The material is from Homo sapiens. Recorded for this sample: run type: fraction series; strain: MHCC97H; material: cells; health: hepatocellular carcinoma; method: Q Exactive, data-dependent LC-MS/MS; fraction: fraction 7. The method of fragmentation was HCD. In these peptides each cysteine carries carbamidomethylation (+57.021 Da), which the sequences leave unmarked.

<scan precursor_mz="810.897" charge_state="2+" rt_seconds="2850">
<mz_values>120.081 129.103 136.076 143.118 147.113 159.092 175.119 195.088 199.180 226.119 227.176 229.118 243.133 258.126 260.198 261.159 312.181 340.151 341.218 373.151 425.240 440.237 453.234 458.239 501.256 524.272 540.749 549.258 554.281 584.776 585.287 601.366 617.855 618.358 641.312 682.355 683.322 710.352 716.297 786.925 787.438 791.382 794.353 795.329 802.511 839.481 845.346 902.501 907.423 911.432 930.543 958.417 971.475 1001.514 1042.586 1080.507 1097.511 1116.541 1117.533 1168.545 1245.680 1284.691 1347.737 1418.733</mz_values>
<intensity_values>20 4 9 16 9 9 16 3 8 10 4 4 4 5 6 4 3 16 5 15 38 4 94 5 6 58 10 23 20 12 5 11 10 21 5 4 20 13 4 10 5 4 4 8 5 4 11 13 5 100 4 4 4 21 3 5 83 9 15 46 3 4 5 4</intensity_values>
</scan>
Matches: {"[Gln->pyro-Glu]-QDLLAWVEENQHR": 0.90}
Mods: cyclisation to pyroglutamate on the N-terminus; Molecular formula: C71H105N21O23; Calculated mass: 1619.7692 Da; Explained intensity: 67%; Organism: Homo sapiens; Stretches of unproven order: Q1-L3, V7-E8
Labelled peaks: W immonium = 159.092; y1 = 175.119; internal LL-CO = 199.180; internal LL = 227.176; internal DL = 229.118; internal AW = 258.126; y2 = 312.181; b3 = 340.151; a4 = 425.240; y3 = 440.237; b4 = 453.234; b5 = 524.272; y8-NH3++ = 540.749; y8++ = 549.258; y4 = 554.281; y9++ = 584.776; y10++ = 641.312; a6 = 682.355; y5 = 683.322; b6 = 710.352; y6-H2O = 794.353; y6-NH3 = 795.329; y7 = 911.432; y8 = 1097.511; y9 = 1168.545